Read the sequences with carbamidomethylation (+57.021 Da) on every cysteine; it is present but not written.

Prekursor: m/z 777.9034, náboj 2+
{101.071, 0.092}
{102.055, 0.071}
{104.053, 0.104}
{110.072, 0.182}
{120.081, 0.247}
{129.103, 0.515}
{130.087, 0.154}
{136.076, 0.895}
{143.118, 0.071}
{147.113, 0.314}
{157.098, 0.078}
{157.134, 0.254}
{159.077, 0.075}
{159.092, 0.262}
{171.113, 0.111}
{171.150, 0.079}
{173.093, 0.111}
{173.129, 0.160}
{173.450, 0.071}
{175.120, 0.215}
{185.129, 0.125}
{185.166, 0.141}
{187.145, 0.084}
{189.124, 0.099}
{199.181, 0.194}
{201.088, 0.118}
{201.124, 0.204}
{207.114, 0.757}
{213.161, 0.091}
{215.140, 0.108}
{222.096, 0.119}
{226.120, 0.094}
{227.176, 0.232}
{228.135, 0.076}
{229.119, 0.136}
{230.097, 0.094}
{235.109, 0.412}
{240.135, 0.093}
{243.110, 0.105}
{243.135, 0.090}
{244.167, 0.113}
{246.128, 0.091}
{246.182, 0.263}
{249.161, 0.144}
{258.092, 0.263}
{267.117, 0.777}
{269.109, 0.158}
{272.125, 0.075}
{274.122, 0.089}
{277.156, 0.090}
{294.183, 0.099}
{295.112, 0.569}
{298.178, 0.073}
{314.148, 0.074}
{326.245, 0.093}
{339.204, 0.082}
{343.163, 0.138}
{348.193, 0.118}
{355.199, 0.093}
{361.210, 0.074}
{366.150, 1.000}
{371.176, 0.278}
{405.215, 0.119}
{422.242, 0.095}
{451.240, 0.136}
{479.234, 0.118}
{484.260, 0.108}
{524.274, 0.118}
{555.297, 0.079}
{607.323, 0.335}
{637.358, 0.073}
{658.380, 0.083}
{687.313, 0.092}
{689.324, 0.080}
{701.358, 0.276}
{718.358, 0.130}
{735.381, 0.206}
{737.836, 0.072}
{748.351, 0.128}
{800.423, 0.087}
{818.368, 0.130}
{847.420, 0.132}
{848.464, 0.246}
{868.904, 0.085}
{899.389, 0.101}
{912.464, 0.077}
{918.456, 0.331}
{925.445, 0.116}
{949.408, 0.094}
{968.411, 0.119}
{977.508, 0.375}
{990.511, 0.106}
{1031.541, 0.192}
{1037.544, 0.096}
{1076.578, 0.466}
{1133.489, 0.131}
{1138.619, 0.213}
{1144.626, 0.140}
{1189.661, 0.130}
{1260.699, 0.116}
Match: MYAIVEIQGQQFK
Match confidence: 99%
Molecular formula: C71H111N17O20S; Theoretical neutral mass: 1553.7912 Da; Error: +0.7 ppm; Bond coverage: 10 of 12; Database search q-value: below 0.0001; Stretches of unproven order: M1-Y2, G9-Q10
Matched peaks: 366.150 -> b3 | 136.076 -> imm Y | 267.117 -> a2 | 295.112 -> b2 | 129.103 -> y1-H2O | 1076.578 -> y9 | 977.508 -> y8 | 607.323 -> y5 | 147.113 -> y1 | 120.081 -> imm F | 848.464 -> y7 | 735.381 -> y6 | 130.087 -> y1-NH3 | 451.240 -> a4 | 1189.661 -> y10 | 718.358 -> y6-NH3 | 405.215 -> y3-NH3 | 479.234 -> b4 | 1260.699 -> y11 | 104.053 -> imm M | 294.183 -> y2 | 422.242 -> y3 | 101.071 -> imm Q | 277.156 -> y2-NH3 | 314.148 -> int QGQ | 102.055 -> imm E
Likely interfering peptide: AYIGVDAENQKPQIYIYDVK [z=3] - 235.109 -> b2 | 246.182 -> y2 | 348.193 -> b3 | 361.210 -> y3 | 524.274 -> y4 | 637.358 -> y5 | 800.423 -> y6 | 1138.619 -> y9

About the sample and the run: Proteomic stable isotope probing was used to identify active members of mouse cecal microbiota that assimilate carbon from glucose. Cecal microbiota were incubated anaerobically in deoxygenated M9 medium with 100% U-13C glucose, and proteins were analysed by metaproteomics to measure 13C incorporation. Sample details: organism: mouse cecal microbiota; treatment: 100% U-13C glucose labelling; medium: deoxygenated M9 medium with 0.3 g/L sodium thioglycolate; setting: anaerobic incubation. Proteolysis was carried out with trypsin. Instrument = Orbitrap Fusion Lumos; fragmentation = HCD.